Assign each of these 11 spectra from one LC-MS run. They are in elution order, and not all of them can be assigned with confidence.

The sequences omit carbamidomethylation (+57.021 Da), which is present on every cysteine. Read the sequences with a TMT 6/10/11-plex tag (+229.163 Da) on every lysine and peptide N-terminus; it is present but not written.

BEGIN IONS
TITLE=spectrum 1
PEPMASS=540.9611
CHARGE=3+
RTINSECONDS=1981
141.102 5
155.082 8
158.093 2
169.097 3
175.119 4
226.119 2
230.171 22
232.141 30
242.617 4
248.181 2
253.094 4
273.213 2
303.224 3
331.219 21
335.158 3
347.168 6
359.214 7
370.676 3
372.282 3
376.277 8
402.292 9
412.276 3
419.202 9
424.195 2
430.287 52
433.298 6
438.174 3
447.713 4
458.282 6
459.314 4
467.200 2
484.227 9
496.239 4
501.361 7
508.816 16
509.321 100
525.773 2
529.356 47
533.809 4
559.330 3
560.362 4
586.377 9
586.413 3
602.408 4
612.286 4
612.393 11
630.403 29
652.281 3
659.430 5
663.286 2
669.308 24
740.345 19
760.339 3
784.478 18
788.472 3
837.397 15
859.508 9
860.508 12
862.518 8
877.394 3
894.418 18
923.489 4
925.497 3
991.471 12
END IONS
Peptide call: TVVTPGPAGQHDGR
P(correct): 0.99
Fragment annotation: internal PA-CO at 141.102; internal PG at 155.082; y1-NH3 at 158.093; internal PA at 169.097; y1 at 175.119; internal GPA at 226.119; cleaved tag at 230.171; y2 at 232.141; y4++ at 242.617; internal HD at 253.094; a1 at 303.224; b1 at 331.219; y6++ at 335.158; y3 at 347.168; y7++ at 370.676; a2 at 402.292; b2-H2O at 412.276; y8++ at 419.202; b2 at 430.287; internal GQHD at 438.174; y9++ at 447.713; y4-NH3 at 467.200; y4 at 484.227; y10++ at 496.239; a3 at 501.361; b3 at 529.356; a4 at 602.408; y5 at 612.286; b4-H2O at 612.393; b4 at 630.403; y6-NH3 at 652.281; y6 at 669.308; y7 at 740.345; b6 at 784.478; y8 at 837.397; y9-NH3 at 877.394; y9 at 894.418; y10 at 991.471

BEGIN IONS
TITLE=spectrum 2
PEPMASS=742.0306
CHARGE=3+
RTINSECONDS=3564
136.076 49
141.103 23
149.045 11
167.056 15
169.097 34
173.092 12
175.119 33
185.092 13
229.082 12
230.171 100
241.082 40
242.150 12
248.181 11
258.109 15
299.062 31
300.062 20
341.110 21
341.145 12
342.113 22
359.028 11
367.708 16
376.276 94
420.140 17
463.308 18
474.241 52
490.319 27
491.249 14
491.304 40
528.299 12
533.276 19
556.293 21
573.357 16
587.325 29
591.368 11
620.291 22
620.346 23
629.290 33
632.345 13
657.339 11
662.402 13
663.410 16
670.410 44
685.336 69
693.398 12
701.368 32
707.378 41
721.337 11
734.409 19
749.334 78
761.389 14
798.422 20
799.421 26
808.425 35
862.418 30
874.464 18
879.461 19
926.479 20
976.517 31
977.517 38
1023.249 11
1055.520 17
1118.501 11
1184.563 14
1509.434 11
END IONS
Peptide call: M(+15.99)NEEIQEEPATSEDK
P(correct): 0.99
Fragment annotation: cleaved tag at 230.171; y1 at 376.276; b2 at 491.249; y2 at 491.304; b3-CH4SO at 556.293; b3 at 620.291; y3 at 620.346; b4-CH4SO at 685.336; y4 at 707.378; a4 at 721.337; b4 at 749.334; b5-CH4SO at 798.422; y5 at 808.425; b5 at 862.418; y6 at 879.461; b6-CH4SO at 926.479; y7 at 976.517; y7 iso1 at 977.517; b7-CH4SO at 1055.520; b8-CH4SO at 1184.563

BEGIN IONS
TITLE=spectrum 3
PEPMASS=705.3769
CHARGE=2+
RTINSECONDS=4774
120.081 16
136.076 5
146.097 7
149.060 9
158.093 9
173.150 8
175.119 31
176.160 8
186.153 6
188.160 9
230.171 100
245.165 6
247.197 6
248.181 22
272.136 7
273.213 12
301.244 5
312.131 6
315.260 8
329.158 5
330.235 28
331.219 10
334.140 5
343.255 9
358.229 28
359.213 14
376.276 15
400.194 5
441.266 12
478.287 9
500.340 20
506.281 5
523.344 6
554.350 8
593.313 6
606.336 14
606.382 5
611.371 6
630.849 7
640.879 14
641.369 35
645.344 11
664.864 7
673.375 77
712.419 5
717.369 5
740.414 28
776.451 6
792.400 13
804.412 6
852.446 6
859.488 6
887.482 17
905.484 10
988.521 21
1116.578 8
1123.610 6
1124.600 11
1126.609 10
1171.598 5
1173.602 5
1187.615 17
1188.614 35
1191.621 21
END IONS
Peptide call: QM(+15.99)IGEFLGNR
P(correct): 0.99
Fragment annotation: F immonium at 120.081; y1-NH3 at 158.093; y1 at 175.119; cleaved tag at 230.171; y2-NH3 at 272.136; y3-NH3 at 329.158; a1 at 330.235; internal GEF at 334.140; b1 at 358.229; b2-CH4SO at 441.266; b3-CH4SO at 554.350; y5 at 606.336; b4-CH4SO at 611.371; prec-CH4SO++ at 673.375; y6-H2O at 717.369; b5-CH4SO at 740.414; y7 at 792.400; b5 at 804.412; y8-H2O at 887.482; y8 at 905.484; y9-CH4SO at 988.521

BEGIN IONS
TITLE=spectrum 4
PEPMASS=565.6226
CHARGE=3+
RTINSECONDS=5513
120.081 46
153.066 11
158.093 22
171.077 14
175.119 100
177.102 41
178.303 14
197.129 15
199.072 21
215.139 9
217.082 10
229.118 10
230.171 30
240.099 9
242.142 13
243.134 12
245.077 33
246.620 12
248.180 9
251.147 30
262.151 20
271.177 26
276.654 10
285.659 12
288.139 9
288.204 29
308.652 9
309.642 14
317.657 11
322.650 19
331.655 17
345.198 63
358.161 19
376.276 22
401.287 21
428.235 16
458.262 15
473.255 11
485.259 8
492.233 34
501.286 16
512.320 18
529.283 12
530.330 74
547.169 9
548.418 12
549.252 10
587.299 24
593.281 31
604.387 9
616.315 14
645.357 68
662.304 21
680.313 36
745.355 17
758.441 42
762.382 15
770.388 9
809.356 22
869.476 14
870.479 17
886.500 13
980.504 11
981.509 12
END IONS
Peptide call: DM(+15.99)TSEQLDEILR
P(correct): 0.99
Fragment annotation: y1-NH3 at 158.093; y1 at 175.119; internal SE-H2O at 199.072; internal EI-CO at 215.139; internal SE at 217.082; internal LD at 229.118; cleaved tag at 230.171; internal EI at 243.134; internal DE at 245.077; y2-NH3 at 271.177; y2 at 288.204; b1 at 345.198; internal LDE at 358.161; y3 at 401.287; b2-CH4SO at 428.235; b2 at 492.233; y4-H2O at 512.320; b3-CH4SO at 529.283; y4 at 530.330; b3 at 593.281; b4-CH4SO at 616.315; y5 at 645.357; b4-H2O at 662.304; b4 at 680.313; b5-CH4SO at 745.355; y6 at 758.441; b5 at 809.356; y7-NH3 at 869.476; y7 at 886.500

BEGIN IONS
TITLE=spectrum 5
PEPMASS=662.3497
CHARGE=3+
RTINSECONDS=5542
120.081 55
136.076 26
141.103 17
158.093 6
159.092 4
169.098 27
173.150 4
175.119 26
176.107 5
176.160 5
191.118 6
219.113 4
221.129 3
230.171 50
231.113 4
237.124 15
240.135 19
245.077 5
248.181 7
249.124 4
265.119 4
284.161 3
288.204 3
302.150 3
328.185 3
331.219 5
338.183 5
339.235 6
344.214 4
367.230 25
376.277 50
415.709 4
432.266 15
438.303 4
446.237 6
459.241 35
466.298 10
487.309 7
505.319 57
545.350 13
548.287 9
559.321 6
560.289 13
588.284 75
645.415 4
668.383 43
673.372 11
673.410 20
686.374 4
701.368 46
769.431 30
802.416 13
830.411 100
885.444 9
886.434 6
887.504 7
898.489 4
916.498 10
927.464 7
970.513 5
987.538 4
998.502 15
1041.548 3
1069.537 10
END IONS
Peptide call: NDEIEPAAFTYEK
P(correct): 0.99
Fragment annotation: F immonium at 120.081; Y immonium at 136.076; internal PA-CO at 141.103; internal PA at 169.098; internal AF-CO at 191.118; internal AF at 219.113; internal FT-CO at 221.129; cleaved tag at 230.171; internal FT-H2O at 231.113; internal TY-CO at 237.124; internal PAA at 240.135; internal DE at 245.077; internal FT at 249.124; internal TY at 265.119; b1 at 344.214; y1 at 376.277; b2 at 459.241; y2-H2O at 487.309; y2 at 505.319; a3 at 560.289; b3 at 588.284; y3 at 668.383; a4 at 673.372; b4 at 701.368; y4 at 769.431; a5 at 802.416; b5 at 830.411; y5-H2O at 898.489; y5 at 916.498; b6 at 927.464; y6-NH3 at 970.513; y6 at 987.538; b7 at 998.502; y7-NH3 at 1041.548; b8 at 1069.537

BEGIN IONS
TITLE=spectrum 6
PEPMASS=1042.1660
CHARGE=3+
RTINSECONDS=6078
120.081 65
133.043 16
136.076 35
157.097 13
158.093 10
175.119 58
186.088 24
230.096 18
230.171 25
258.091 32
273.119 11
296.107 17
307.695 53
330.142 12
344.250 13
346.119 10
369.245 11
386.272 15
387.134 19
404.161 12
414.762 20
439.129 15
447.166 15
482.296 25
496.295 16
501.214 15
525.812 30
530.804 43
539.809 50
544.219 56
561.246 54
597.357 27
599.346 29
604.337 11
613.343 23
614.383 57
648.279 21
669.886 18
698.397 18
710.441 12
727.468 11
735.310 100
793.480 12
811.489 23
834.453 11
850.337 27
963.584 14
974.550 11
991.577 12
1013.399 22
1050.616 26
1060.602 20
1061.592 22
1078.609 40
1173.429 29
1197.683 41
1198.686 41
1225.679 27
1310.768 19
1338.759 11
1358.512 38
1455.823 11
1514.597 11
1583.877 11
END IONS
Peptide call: RLDLTYSFLGSQGVGQCYDSSPCER
P(correct): 0.99
Fragment annotation: F immonium at 120.081; C(cam) immonium at 133.043; Y immonium at 136.076; internal GV at 157.097; y1-NH3 at 158.093; y1 at 175.119; internal QG at 186.088; internal PC-CO at 230.096; cleaved tag at 230.171; internal PC at 258.091; internal GSQ at 273.119; b3++ at 307.695; internal GSQG at 330.142; internal GQC at 346.119; b1 at 386.272; internal PCE at 387.134; b5++ at 414.762; internal CYD at 439.129; y3-NH3 at 447.166; b6++ at 496.295; b7-H2O++ at 530.804; b7++ at 539.809; y4-NH3 at 544.219; y4 at 561.246; b3-NH3 at 597.357; b8-H2O++ at 604.337; b8++ at 613.343; b3 at 614.383; y5 at 648.279; b9++ at 669.886; b10++ at 698.397; b4-NH3 at 710.441; b4 at 727.468; y6 at 735.310; b5-NH3 at 811.489; b13++ at 834.453; y7 at 850.337; a6 at 963.584; b6-NH3 at 974.550; b6 at 991.577; y8 at 1013.399; a7 at 1050.616; b7-H2O at 1060.602; b7-NH3 at 1061.592; b7 at 1078.609; y9 at 1173.429; a8 at 1197.683; a8 iso1 at 1198.686; b8 at 1225.679; a9 at 1310.768; b9 at 1338.759; y11 at 1358.512; y13 at 1514.597

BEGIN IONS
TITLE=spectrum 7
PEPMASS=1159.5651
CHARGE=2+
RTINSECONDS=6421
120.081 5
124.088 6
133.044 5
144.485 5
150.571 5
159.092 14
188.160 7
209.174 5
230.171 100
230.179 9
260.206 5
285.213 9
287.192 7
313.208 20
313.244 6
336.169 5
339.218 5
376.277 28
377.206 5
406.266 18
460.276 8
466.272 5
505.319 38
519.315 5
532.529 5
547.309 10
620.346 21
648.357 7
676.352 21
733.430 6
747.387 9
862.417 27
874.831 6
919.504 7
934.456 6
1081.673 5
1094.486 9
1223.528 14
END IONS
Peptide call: M(+15.99)FSEADACELWIDEK
P(correct): 0.90
Fragment annotation: F immonium at 120.081; C(cam) immonium at 133.044; W immonium at 159.092; cleaved tag at 230.171; y1 at 376.277; b1 at 377.206; b2-CH4SO at 460.276; y2 at 505.319; b3-CH4SO at 547.309; y3 at 620.346; b4-CH4SO at 676.352; y4 at 733.430; b5-CH4SO at 747.387; b6-CH4SO at 862.417; y5 at 919.504

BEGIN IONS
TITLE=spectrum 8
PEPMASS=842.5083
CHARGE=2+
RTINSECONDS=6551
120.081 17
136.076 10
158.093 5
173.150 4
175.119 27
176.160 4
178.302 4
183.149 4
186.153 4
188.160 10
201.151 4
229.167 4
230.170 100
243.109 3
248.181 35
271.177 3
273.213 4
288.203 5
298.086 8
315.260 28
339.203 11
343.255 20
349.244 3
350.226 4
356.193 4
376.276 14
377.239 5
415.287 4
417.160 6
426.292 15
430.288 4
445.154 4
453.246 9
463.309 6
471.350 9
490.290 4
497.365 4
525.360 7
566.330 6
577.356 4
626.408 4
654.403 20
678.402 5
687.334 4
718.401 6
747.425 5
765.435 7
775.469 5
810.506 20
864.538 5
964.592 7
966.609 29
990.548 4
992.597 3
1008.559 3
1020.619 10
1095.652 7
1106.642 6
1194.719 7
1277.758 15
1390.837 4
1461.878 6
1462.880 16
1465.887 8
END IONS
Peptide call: LM(+15.99)VEPLQNILIR
P(correct): 0.99
Fragment annotation: y1-NH3 at 158.093; y1 at 175.119; cleaved tag at 230.170; y2-NH3 at 271.177; y2 at 288.203; a1 at 315.260; internal PLQ at 339.203; b1 at 343.255; internal LQN at 356.193; b2-CH4SO at 426.292; internal PLQN at 453.246; b2 at 490.290; b3-CH4SO at 525.360; internal PLQNI at 566.330; b4-CH4SO at 654.403; b4 at 718.401; prec-CH4SO++ at 810.506; b6-CH4SO at 864.538; y8 at 966.609; b7-CH4SO at 992.597; y9 at 1095.652; b8-CH4SO at 1106.642; y10 at 1194.719; y11-CH4SO at 1277.758

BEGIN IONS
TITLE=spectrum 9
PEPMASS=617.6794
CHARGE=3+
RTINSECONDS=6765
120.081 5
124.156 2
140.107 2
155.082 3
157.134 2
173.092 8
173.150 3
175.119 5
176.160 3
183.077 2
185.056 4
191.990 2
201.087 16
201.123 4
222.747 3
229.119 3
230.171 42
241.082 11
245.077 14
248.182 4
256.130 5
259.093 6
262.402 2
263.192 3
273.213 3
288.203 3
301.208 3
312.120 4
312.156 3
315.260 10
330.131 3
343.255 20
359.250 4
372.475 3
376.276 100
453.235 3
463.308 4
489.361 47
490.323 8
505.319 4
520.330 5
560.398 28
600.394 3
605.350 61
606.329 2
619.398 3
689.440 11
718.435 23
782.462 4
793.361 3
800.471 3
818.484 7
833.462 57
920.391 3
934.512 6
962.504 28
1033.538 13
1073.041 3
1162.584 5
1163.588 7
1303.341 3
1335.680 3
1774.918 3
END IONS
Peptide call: IFDIDEAEEAIK
P(correct): 0.99
Fragment annotation: F immonium at 120.081; internal EA-CO at 173.092; internal EA-H2O at 183.077; internal EA at 201.087; internal DI-CO at 201.123; internal DI at 229.119; cleaved tag at 230.171; internal EE-H2O at 241.082; internal DE at 245.077; internal EE at 259.093; internal EAE-H2O at 312.120; a1 at 315.260; internal EAE at 330.131; b1 at 343.255; y1-NH3 at 359.250; y1 at 376.276; y2 at 489.361; b2 at 490.323; y3 at 560.398; b3 at 605.350; y4 at 689.440; b4 at 718.435; y5-H2O at 800.471; y5 at 818.484; b5 at 833.462; a6 at 934.512; b6 at 962.504; b7 at 1033.538; b8 at 1162.584

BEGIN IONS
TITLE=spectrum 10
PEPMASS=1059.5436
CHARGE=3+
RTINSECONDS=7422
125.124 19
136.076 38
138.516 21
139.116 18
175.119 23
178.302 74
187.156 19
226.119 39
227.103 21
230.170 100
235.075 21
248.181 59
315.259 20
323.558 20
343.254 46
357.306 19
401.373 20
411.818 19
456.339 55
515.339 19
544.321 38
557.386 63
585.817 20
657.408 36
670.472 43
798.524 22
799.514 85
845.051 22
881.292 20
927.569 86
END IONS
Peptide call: LLTLEQPQGDSMM(+15.99)TCEQAQLLANLAR
P(correct): 0.45
Lower-ranked matches: LLTLEQPQGDSM(+15.99)MTCEQAQLLANLAR (0.45)
Fragment annotation (best match): y1 at 175.119; internal QP at 226.119; cleaved tag at 230.170; a1 at 315.259; b1 at 343.254; b2 at 456.339; y5 at 544.321; b3 at 557.386; y6 at 657.408; b4 at 670.472; b5 at 799.514; b6 at 927.569

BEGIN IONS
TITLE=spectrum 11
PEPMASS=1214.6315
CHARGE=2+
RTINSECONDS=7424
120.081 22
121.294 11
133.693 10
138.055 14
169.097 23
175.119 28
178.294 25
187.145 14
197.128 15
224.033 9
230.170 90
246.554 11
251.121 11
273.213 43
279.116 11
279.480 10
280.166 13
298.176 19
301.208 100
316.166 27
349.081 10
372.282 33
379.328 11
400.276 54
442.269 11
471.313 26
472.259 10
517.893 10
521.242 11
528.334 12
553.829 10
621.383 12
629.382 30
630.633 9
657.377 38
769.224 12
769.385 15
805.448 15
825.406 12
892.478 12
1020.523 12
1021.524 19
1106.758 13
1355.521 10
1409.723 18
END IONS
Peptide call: AVAGEFSEPVTLETPAFMFR
P(correct): 0.90
Fragment annotation: F immonium at 120.081; internal PA at 169.097; y1 at 175.119; internal PV at 197.128; cleaved tag at 230.170; internal FM-CO at 251.121; a1 at 273.213; internal FM at 279.116; internal PVT-H2O at 280.166; internal PVT at 298.176; b1 at 301.208; internal PAF at 316.166; a2 at 372.282; b2 at 400.276; b3 at 471.313; b4 at 528.334; a5 at 629.382; b5 at 657.377; y13++ at 769.385; b8 at 1020.523

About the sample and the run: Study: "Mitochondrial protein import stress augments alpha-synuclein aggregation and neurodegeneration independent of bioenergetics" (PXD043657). Sample from Mus musculus. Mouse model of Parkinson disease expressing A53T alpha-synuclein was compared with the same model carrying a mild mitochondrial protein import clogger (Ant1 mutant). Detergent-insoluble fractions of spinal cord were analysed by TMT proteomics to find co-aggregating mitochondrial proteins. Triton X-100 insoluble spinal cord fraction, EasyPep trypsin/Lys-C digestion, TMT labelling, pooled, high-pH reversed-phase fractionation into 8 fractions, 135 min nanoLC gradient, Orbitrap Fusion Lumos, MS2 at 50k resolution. Experimental condition: material: spinal cord, Triton X-100 insoluble fraction; extract: 0.5% Triton X-100 insoluble fraction. Proteolysis was carried out with trypsin. Data acquired on Orbitrap Fusion Lumos.